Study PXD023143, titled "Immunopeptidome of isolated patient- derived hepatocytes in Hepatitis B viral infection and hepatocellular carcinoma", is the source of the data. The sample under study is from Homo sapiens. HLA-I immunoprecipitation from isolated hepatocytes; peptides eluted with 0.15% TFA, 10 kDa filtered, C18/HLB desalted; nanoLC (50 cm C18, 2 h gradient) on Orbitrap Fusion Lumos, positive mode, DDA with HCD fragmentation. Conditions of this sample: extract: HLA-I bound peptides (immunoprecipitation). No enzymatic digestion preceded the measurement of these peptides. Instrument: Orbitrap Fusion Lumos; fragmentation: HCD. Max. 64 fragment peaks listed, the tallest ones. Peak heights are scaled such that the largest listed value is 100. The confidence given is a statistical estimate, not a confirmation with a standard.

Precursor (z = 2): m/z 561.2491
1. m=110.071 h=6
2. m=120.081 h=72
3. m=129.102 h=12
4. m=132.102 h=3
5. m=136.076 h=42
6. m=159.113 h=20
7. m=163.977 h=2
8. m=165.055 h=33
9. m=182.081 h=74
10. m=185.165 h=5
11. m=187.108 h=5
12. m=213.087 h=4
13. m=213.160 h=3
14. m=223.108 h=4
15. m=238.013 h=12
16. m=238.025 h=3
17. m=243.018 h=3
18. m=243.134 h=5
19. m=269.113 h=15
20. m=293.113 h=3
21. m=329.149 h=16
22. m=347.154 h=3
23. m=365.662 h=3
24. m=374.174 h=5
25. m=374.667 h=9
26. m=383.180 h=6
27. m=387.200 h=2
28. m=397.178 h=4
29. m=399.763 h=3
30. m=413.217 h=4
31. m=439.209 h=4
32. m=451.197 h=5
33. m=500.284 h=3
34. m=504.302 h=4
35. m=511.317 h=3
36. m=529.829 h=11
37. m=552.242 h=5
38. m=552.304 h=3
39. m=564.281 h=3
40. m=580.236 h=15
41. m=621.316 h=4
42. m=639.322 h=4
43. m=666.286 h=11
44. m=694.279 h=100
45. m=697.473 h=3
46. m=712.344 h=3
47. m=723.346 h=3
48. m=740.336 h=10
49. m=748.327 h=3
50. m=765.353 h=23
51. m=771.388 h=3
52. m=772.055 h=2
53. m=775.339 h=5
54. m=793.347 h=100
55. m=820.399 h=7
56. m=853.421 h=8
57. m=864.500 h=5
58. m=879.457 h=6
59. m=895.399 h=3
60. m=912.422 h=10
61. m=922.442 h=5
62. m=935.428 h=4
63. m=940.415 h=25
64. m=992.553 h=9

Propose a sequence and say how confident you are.
(-17.03)-QTETHNVFY
Match confidence: confident, 99%
Alternative assignments: none close

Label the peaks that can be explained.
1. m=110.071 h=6 H immonium
2. m=120.081 h=72 F immonium
3. m=129.102 h=12 none
4. m=132.102 h=3 none
5. m=136.076 h=42 Y immonium
6. m=159.113 h=20 none
7. m=163.977 h=2 none
8. m=165.055 h=33 none
9. m=182.081 h=74 y1
10. m=185.165 h=5 none
11. m=187.108 h=5 none
12. m=213.087 h=4 b2
13. m=213.160 h=3 none
14. m=223.108 h=4 none
15. m=238.013 h=12 none
16. m=238.025 h=3 none
17. m=243.018 h=3 none
18. m=243.134 h=5 none
19. m=269.113 h=15 none
20. m=293.113 h=3 none
21. m=329.149 h=16 y2
22. m=347.154 h=3 none
23. m=365.662 h=3 none
24. m=374.174 h=5 none
25. m=374.667 h=9 none
26. m=383.180 h=6 none
27. m=387.200 h=2 none
28. m=397.178 h=4 b7(2+)
29. m=399.763 h=3 none
30. m=413.217 h=4 none
31. m=439.209 h=4 none
32. m=451.197 h=5 none
33. m=500.284 h=3 none
34. m=504.302 h=4 none
35. m=511.317 h=3 none
36. m=529.829 h=11 none
37. m=552.242 h=5 p-H2O(2+)
38. m=552.304 h=3 none
39. m=564.281 h=3 none
40. m=580.236 h=15 b5
41. m=621.316 h=4 none
42. m=639.322 h=4 none
43. m=666.286 h=11 a6
44. m=694.279 h=100 b6
45. m=697.473 h=3 none
46. m=712.344 h=3 none
47. m=723.346 h=3 none
48. m=740.336 h=10 none
49. m=748.327 h=3 none
50. m=765.353 h=23 a7
51. m=771.388 h=3 none
52. m=772.055 h=2 none
53. m=775.339 h=5 b7-H2O
54. m=793.347 h=100 b7
55. m=820.399 h=7 none
56. m=853.421 h=8 none
57. m=864.500 h=5 none
58. m=879.457 h=6 none
59. m=895.399 h=3 none
60. m=912.422 h=10 a8
61. m=922.442 h=5 none
62. m=935.428 h=4 none
63. m=940.415 h=25 b8
64. m=992.553 h=9 none
Looks chimeric with: SVDPHGFISY (2+), giving b2 187.108, y2 269.113, y6 723.346, b7 740.336, y7 820.399, b8 853.421, y8 935.428